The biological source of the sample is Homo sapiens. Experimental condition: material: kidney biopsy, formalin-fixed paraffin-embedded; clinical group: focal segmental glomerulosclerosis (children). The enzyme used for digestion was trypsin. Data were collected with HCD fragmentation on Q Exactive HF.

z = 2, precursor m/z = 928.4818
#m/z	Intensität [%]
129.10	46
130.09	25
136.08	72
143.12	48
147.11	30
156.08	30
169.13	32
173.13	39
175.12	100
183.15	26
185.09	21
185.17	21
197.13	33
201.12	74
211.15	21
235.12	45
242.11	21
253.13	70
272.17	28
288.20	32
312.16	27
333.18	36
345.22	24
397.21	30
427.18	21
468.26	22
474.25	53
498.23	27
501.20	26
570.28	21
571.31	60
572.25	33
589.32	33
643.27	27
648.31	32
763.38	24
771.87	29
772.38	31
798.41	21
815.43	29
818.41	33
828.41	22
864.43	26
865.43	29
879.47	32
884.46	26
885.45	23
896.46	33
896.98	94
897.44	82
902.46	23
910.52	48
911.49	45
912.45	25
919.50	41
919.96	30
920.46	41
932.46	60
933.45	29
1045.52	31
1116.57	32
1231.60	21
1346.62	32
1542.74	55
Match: SLLPVDDAINGLSEEQR, 99%
PTMs: none; Calculated mass: 1854.9323 Da; Precursor mass error: +9.0 ppm; Share of listed intensity explained: 30%; Cleavages seen: 10 of 16; Protein's organism: Homo sapiens
Explained peaks: 173.13 a2, 175.12 y1, 201.12 b2, 312.16 int. PVD, 427.18 int. PVDD, 648.31 y5, 771.87 y14++, 772.38 y14++ 13C, 818.41 y7, 828.41 y15++, 919.96 p-NH3++, 920.46 p-NH3++ 13C, 932.46 y8, 1045.52 y9, 1116.57 y10, 1231.60 y11, 1346.62 y12, 1542.74 y14